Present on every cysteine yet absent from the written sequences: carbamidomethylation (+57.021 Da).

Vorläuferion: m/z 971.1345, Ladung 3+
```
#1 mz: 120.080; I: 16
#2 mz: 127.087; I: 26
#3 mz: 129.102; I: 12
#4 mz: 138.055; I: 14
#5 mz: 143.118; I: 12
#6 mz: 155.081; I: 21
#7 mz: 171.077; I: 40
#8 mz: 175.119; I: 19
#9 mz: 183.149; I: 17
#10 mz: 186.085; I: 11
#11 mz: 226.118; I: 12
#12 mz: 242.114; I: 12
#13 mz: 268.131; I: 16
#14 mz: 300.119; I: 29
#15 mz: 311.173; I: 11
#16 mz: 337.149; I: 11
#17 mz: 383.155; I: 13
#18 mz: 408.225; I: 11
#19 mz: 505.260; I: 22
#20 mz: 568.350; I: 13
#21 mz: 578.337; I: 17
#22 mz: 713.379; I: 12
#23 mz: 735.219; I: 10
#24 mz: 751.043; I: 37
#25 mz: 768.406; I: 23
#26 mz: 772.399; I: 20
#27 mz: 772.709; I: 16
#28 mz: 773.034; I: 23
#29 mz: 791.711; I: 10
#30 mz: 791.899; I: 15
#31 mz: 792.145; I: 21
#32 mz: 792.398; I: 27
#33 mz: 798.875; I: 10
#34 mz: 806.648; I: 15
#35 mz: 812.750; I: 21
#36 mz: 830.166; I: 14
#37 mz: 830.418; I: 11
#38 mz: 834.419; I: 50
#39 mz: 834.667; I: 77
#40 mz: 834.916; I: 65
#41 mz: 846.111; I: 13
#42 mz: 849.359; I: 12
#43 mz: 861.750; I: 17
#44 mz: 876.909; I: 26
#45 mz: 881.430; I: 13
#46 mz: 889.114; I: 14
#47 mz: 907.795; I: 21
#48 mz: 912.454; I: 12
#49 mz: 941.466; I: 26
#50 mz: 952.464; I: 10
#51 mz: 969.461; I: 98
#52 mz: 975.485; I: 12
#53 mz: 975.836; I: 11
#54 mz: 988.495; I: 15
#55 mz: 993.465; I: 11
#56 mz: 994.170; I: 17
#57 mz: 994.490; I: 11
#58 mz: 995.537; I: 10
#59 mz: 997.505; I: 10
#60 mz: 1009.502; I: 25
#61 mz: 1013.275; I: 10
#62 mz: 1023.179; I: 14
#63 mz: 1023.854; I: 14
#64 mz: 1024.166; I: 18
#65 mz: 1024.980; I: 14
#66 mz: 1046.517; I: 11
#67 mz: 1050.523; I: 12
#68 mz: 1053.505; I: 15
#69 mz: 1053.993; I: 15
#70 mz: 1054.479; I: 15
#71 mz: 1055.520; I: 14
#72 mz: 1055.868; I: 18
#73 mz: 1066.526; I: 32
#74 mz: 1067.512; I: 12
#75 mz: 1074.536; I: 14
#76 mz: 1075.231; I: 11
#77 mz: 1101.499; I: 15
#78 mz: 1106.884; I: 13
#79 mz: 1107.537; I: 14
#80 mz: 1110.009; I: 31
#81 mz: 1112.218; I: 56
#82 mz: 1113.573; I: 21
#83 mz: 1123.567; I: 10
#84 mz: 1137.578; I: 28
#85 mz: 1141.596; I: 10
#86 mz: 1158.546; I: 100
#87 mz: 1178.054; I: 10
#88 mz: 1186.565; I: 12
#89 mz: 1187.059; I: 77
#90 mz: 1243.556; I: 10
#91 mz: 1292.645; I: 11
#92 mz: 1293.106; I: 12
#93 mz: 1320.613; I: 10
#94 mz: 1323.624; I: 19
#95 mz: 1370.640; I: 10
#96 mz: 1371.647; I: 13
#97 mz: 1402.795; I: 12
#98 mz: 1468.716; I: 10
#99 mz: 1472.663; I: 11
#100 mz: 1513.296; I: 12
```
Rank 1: GLTGPIGPP[+15.9949]GP[+15.9949]AGAP[+15.9949]GDKGEAGPSGPP[+15.9949]GPTGAR [35%]
Assigned peaks: 1158.546 (y26^2+) | 1187.059 (y27^2+) | 1066.526 (y12) | 1110.009 (y25^2+) | 1137.578 (y13) | 1009.502 (y11) | 768.406 (y8) | 505.260 (y11^2+) | 175.119 (y1) | 1323.624 (y15) | 578.337 (b7-H2O) | 268.131 (internal GPP[+15.9949]) | 1053.505 (y24^2+) | 1101.499 (y25-NH3^2+) | 1024.980 (y23^2+) | 242.114 (internal GP[+15.9949]A) | 226.118 (internal AGP) | 143.118 (a2) | 912.454 (y10) | 408.225 (b5-H2O) | 311.173 (b4-H2O) | 1178.054 (y27-H2O^2+) | 1320.613 (y30^2+)

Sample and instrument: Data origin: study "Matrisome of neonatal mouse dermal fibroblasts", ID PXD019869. Species sampled: Mus musculus. The sample: material: extracellular matrix deposited by neonatal dermal fibroblasts; genotype: Spag17 heterozygous; extract: decellularized matrix, urea solubilized, deglycosylated, Lys-C/trypsin digest. Digestion enzyme: trypsin. Instrument used: LTQ Orbitrap Velos.